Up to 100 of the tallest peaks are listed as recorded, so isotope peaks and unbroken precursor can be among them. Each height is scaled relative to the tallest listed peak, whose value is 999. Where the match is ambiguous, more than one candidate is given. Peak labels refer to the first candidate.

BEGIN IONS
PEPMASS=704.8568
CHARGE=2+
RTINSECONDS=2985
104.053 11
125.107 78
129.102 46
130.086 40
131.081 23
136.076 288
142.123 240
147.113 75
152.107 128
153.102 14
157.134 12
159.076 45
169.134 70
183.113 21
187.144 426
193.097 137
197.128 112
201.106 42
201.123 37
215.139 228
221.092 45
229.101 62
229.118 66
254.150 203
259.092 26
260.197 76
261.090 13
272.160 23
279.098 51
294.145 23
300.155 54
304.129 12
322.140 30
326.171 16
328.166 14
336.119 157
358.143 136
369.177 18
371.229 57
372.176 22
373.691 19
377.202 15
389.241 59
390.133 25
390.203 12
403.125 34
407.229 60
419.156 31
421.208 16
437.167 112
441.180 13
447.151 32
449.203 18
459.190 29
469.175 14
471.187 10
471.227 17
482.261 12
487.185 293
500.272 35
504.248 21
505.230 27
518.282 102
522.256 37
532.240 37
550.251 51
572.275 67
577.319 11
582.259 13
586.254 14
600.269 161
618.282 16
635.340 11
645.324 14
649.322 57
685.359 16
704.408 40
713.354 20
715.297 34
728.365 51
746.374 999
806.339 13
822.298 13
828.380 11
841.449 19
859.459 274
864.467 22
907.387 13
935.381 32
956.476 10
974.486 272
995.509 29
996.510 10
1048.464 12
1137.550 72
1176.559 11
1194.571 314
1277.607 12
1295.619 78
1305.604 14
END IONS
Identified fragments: y1 (147.113), y2 (260.197), y3 (389.241), y4 (518.282), y5 (649.322), y6 (746.374), y6^2+ (373.691), y7 (859.459), y8 (974.486), y9 (1137.550), y10 (1194.571), y11 (1295.619), b2 (215.139), b3 (272.160), b5 (550.251), y1-H2O (129.102), y1-NH3 (130.086), y3-H2O (371.229), y4-H2O (500.272), y6-H2O (728.365), y7-H2O (841.449), y8-H2O (956.476), y10-H2O (1176.559), y11-H2O (1277.607), b2-H2O (197.128), b3-H2O (254.150), b5-H2O (532.240), b6-H2O (645.324), a2 (187.144), a5 (522.256), internal TG-CO (131.081), internal TG (159.076), internal GY-CO (193.097), internal PM-CO (201.106), internal DL-CO (201.123), internal GY (221.092), internal PM (229.101), internal DL (229.118), internal EE (259.092), internal ME (261.090), internal YD (279.098), internal TGY-H2O (304.129), internal TGY (322.140), internal DLP (326.171), internal GYD (336.119), internal PME (358.143), internal EEL (372.176), internal MEE (390.133), internal TGYD (437.167), internal GYDL (449.203), internal LPME (471.227), internal PMEE (487.185), internal PMEEL (600.269), M immonium (104.053), Y immonium (136.076)
Proposed peptide: LTGYDLPMEELK
Confidence in the match: 0.99
Molecular formula: C63H101N13O21S; Monoisotopic mass: 1407.6956 Da; Cleavages seen: 11 of 11; Measured neutral mass: 1407.699 Da; Specificity: one end was not made by the enzyme; Residues whose order the peaks leave open: none

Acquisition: The peptides come from proteins digested with trypsin. The fragmentation method was HCD.